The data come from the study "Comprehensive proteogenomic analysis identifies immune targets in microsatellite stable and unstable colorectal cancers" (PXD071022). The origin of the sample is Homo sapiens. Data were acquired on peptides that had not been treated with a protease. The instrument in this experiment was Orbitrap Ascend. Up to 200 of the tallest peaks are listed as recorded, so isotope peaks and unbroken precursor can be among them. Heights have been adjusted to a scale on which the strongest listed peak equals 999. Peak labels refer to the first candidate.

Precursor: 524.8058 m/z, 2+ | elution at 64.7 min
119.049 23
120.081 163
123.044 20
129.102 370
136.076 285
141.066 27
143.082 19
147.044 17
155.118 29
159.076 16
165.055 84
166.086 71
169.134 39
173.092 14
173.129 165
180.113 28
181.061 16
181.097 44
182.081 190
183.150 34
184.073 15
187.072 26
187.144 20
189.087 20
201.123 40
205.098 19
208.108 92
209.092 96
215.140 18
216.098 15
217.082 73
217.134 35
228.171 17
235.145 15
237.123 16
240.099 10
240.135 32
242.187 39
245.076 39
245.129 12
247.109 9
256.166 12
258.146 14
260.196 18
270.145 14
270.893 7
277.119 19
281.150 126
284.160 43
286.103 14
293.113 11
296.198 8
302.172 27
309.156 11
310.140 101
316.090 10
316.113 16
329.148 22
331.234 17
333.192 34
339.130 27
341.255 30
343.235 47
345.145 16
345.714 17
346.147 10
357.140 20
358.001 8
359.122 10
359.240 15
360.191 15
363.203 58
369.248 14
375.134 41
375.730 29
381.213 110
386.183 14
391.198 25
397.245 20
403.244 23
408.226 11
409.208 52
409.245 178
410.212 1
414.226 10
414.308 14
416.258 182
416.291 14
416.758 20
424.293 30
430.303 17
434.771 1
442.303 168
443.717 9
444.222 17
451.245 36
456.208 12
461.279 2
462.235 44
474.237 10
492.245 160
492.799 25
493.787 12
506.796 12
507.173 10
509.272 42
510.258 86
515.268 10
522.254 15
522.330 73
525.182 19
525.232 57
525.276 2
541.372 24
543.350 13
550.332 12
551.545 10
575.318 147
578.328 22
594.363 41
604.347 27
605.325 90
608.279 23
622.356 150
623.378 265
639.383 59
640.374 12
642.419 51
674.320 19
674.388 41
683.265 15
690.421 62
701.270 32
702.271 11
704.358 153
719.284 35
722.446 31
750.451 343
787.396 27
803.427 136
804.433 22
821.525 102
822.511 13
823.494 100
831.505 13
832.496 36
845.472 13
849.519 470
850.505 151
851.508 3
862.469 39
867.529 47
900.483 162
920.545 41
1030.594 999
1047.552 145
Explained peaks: immonium Y = 136.076 | y1 = 182.081 | b2-H2O = 208.108 | b2-NH3 = 209.092 | y2 = 281.150 | internal-TVT-H2O = 284.160 | internal-TVT = 302.172 | b3-H2O = 309.156 | b3-NH3 = 310.140 | internal-IKV = 341.255 | internal-TIK = 343.235 | b7-H2O²⁺ = 375.730 | y7-H2O²⁺ = 403.244 | b4-H2O = 408.226 | b4-NH3 = 409.208 | y3 = 409.245 | b4-NH3 isotope = 410.212 | internal-VTIK = 442.303 | b5-H2O = 509.272 | b5-NH3 = 510.258 | y4 = 522.330 | b6-H2O = 622.356 | y5 = 623.378 | b6 = 640.374 | y6 = 722.446 | b7-H2O = 750.451 | y7 = 823.494 | b8-H2O = 849.519 | b8-NH3 = 850.505 | b8-NH3 isotope = 851.508 | b8 = 867.529 | y8 = 920.545
ID: QPTVTIKVY
ID confidence: 0.99
Modified residues: none
Chemical formula: C49H81N11O14
Calculated mass: 1047.5964 Da
Matched intensity: 37%
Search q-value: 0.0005
Organism: Homo sapiens
Neutral mass: 1047.597 Da
Order not shown by the fragments: none